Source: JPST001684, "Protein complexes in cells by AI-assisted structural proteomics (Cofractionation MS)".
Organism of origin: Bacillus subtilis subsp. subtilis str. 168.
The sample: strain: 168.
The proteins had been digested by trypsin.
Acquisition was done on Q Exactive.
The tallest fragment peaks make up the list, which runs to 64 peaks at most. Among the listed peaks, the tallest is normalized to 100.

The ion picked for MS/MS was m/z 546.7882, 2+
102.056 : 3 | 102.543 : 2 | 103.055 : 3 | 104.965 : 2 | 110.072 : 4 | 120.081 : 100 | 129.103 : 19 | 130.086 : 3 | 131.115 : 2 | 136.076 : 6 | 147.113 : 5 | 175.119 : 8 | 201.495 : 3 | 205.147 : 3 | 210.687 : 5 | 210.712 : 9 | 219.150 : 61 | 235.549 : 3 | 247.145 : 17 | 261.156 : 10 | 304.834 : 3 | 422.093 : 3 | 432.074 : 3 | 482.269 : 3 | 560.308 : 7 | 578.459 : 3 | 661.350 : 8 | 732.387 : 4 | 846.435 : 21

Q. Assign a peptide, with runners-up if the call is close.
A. FVNATGLENK
Chance of being right: 99%

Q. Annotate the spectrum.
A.
102.056  imm. E
120.081  imm. F
129.103  y1-18
130.086  y1-17
147.113  y1
219.150  a2
247.145  b2
261.156  y2
560.308  y5
661.350  y6
732.387  y7
846.435  y8

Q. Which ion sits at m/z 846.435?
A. At m/z 846.435 the ion is y8, which denotes the last 8 residues (NATGLENK), charge 1+.